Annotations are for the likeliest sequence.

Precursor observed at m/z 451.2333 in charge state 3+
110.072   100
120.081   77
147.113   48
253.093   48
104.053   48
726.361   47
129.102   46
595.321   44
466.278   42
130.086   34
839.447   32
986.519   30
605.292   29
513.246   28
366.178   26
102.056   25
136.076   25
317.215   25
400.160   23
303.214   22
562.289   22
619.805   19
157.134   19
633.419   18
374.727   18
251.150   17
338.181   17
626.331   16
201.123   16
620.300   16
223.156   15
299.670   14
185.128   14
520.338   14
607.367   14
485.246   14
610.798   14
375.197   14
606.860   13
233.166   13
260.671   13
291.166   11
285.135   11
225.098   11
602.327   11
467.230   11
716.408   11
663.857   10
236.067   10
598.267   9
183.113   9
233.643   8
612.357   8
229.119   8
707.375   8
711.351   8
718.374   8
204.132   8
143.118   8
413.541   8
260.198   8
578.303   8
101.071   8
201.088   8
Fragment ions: y1 at 147.11, y2 at 303.21, y3 at 466.28, y3²⁺ at 233.64, y4 at 595.32, y5 at 726.36, y6 at 839.45, y7 at 986.52, y8²⁺ at 562.29, y8³⁺ at 375.20, y9²⁺ at 619.81, y9³⁺ at 413.54, b2 at 229.12, b3 at 366.18, b4 at 513.25, b5 at 626.33, y1-H2O at 129.10, y1-NH3 at 130.09, y7-NH3²⁺ at 485.25, y9-H2O²⁺ at 610.80, a2 at 201.12, a3 at 338.18, internal-DH-CO at 225.10, internal-DH at 253.09, internal-HF at 285.14, internal-DHF at 400.16, E immonium at 102.06, M immonium at 104.05, H immonium at 110.07, F immonium at 120.08, Y immonium at 136.08
Best candidate: IDHFIMEYRK
Confidence: 99%
Mods: none
Calculated mass: 1350.6754 Da
Share of listed intensity explained: 69%
Bond coverage: 9 of 9
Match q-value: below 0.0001
Protein match: FSD1-like protein (Fsd1l, Q8BYN5)
Protein positions: 195-204
Organism: Mus musculus
Measured neutral mass: 1350.678 Da

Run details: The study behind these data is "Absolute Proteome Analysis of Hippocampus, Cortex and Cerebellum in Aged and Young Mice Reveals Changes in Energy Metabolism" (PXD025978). The sample comes from Mus musculus. Sample details: strain: C57BL/10J; extract: SDS lysate, MED FASP LysC and trypsin digest. The digestion used trypsin. Fragmentation by HCD; spectra measured on Q Exactive HF.